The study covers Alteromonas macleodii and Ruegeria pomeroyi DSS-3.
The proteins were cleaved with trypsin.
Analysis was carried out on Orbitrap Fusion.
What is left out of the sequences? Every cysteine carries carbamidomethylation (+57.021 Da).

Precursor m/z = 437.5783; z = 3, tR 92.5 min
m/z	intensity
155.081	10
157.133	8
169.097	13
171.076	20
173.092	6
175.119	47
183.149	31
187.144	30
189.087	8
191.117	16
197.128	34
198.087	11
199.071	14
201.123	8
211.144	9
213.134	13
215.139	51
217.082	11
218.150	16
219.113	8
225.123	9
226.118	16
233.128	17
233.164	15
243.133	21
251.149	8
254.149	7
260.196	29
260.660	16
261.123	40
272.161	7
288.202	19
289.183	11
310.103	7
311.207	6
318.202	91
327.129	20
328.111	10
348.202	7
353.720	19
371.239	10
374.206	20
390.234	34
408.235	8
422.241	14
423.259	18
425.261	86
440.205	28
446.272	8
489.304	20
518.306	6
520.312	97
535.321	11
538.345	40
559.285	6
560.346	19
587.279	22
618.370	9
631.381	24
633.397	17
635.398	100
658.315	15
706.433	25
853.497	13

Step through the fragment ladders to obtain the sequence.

The neutral mass calculated from the precursor m/z 437.5783 and charge 3+ is 1309.713 Da.

From a start of water plus a proton (19.018), the y ions read from the C-terminal end:
y1 175.119: +156.101 = R
y2 288.202: +113.083 = L/I
y3 425.261: +137.059 = H
y4 538.345: +113.084 = L/I
y5 635.398: +97.053 = P
y6 706.433: +71.035 = A
y7 853.497: +147.064 = F
Gap between the last y ion and the whole peptide (MH+): 457.22 = a stretch of undetermined residues

These steps get as far as <gap 457.22>FAPLHLR, leaving the gaps open. I and L are not distinguished.

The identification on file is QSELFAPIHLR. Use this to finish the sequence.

QSEL weighs 457.217, for the gap of 457.22.
Whole peptide: calculated 1309.714 Da, measured 1309.713.

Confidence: firm, 99%
Identified fragments: y1 = 175.119 | y2 = 288.202 | y3 = 425.261 | y3++ = 213.134 | y4 = 538.345 | y5 = 635.398 | y5++ = 318.202 | y6 = 706.433 | y6++ = 353.720 | y7 = 853.497 | y3-NH3 = 408.235 | y5-NH3 = 618.370 | b2-H2O = 198.087 | b2-NH3 = 199.071 | b3-H2O = 327.129 | b3-NH3 = 328.111 | b5-H2O = 587.279 | b6-H2O = 658.315 | AP internal = 169.097 | PI-CO internal = 183.149 | SE-CO internal = 189.087 | FA-CO internal = 191.117 | PI internal = 211.144 | EL-CO internal = 215.139 | SE internal = 217.082 | FA internal = 219.113 | EL-H2O internal = 225.123 | EL internal = 243.133 | IH internal = 251.149 | PIH internal = 348.202